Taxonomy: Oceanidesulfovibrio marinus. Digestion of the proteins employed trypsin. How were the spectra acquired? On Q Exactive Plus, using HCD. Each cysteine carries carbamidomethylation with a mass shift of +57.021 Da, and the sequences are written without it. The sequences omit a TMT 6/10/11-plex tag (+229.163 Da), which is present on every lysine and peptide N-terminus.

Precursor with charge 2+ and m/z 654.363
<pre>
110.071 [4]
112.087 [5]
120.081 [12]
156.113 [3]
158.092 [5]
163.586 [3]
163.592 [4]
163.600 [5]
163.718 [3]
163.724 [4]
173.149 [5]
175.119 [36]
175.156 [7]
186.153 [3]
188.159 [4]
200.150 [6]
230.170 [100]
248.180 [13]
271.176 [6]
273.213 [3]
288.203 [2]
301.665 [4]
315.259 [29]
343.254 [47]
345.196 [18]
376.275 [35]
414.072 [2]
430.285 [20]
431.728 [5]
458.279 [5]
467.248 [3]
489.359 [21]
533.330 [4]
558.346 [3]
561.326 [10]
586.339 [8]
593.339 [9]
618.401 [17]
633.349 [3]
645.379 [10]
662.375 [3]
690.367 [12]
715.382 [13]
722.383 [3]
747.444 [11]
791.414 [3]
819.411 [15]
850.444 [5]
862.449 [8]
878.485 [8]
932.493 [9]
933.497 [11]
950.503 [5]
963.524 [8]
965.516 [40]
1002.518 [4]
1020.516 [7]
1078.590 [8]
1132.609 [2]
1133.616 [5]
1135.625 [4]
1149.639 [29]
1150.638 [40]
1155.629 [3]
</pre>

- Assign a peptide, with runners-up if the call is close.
  DIQEFASLR
ID confidence: high
Could also be: nothing close

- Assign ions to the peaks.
  175.119 is y1, 288.203 is y2, 593.339 is y5, 722.383 is y6, 850.444 is y7, 963.524 is y8, 345.196 is b1, 458.279 is b2, 586.339 is b3, 715.382 is b4, 862.449 is b5, 1020.516 is b7, 158.092 is y1-NH3, 271.176 is y2-NH3, 1002.518 is b7-H2O, 430.285 is a2, 558.346 is a3, 112.087 is imm. R-NH3, 120.081 is imm. F, 230.170 is whole tag
Probable second peptide in the scan: ISMEELK, 2+, precursor 654.39. Ions: 376.275 is y1, 489.359 is y2, 561.326 is b3, 618.401 is y3, 690.367 is b4, 747.444 is y4, 819.411 is b5, 878.485 is y5, 932.493 is b6, 965.516 is y6